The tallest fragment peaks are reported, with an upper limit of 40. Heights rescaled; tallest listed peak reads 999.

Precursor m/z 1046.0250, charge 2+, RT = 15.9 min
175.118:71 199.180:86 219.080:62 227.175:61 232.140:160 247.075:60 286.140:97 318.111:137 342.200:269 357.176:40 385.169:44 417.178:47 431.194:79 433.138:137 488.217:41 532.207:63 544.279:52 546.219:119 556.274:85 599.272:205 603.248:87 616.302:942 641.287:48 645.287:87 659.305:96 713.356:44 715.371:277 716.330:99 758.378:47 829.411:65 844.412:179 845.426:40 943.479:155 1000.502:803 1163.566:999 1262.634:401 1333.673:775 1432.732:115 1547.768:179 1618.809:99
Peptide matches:
1) LLDMADVAVYGVEVPGTEGR | 99%
Mods: none | Molecular formula: C91H147N23O31S | Precursor mass error: +0.0 ppm | Explained intensity: 90% | Cleavages seen: 15 of 19 | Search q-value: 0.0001 | Observed mass: 2090.035 Da
Fragment ions: y1 175.118; a2 199.180; internal DM-CO 219.080; b2 227.175; y2 232.140; internal DM 247.075; internal ADV 286.140; internal DMA 318.111; b3 342.200; internal ADVA 357.176; internal PGTE 385.169; internal MADV 417.178; internal LDMA 431.194; internal DMAD 433.138; b5 544.279; y6-NH3 599.272; y6 616.302; b6 659.305; y7 715.371; b7 758.378; b8 829.411; y8 844.412; y9 943.479; y10 1000.502; y11 1163.566; y12 1262.634; y13 1333.673; y14 1432.732; y15 1547.768; y16 1618.809

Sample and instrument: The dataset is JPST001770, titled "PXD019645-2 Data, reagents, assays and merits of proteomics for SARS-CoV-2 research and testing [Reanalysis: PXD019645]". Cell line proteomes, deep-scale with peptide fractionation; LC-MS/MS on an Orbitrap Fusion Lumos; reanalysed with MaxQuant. Protease used: trypsin. Measurements were performed with Orbitrap Fusion Lumos as the instrument.